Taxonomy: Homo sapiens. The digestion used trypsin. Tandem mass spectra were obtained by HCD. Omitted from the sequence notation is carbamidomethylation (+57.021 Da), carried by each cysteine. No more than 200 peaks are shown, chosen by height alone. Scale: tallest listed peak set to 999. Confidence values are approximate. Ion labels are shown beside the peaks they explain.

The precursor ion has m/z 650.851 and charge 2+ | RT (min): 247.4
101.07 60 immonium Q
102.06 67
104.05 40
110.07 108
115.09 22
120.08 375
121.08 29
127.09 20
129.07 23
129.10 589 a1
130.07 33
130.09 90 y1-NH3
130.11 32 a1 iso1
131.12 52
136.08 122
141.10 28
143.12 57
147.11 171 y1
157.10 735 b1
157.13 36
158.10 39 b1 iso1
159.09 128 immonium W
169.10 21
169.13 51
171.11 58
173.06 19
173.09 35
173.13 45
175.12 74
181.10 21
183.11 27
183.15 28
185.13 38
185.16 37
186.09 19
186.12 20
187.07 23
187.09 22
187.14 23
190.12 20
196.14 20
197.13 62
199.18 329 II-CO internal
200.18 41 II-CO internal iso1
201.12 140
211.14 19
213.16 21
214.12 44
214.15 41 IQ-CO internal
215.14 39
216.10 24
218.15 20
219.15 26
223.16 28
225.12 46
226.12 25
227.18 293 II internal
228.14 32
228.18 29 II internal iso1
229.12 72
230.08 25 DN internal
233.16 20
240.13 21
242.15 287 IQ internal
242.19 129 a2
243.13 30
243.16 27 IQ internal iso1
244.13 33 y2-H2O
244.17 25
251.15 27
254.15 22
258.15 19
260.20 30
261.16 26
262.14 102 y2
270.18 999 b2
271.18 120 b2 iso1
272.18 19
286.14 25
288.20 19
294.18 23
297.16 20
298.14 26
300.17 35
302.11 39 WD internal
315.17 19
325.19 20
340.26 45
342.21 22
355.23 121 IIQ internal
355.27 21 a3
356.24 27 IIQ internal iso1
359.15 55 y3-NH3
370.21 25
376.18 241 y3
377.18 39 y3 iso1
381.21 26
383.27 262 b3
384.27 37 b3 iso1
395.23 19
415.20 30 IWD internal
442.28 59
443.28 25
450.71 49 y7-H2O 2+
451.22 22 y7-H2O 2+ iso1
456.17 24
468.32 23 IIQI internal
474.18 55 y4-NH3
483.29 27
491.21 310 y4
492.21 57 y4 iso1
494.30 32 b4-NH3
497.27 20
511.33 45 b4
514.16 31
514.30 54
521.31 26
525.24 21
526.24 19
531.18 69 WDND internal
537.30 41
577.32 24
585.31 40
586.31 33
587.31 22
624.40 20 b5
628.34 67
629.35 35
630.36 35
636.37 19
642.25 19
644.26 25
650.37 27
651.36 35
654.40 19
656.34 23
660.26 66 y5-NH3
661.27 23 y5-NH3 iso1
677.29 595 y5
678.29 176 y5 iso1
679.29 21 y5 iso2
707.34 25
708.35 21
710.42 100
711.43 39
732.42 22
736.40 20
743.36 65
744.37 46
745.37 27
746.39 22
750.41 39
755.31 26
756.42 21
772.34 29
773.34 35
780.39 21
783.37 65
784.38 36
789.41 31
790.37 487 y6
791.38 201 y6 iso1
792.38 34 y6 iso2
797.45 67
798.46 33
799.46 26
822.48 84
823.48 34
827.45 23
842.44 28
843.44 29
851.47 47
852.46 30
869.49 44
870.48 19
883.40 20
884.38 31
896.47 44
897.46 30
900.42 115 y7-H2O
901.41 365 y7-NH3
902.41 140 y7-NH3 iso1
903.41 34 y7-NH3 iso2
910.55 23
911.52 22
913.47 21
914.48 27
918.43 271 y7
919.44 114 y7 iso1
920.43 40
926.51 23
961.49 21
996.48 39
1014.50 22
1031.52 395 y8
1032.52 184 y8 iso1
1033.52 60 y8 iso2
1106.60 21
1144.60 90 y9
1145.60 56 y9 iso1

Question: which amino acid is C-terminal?
K (lysine).

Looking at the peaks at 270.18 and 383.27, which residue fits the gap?
Between the peaks lies a gap of 113.09, matching leucine or isoleucine (L/I), for which the residue mass is 113.08.

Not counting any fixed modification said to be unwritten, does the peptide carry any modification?
Yes. Modification list: carbamylation on the N-terminus.

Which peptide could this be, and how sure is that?
(carb)-LIIQIWDNDK (prob. 99%)

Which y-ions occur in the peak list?
y1, y2, y3, y4, y5, y6, y7, y8 and y9.

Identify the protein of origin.
Myoferlin (MYOF, Q9NZM1), residues 1883 to 1892.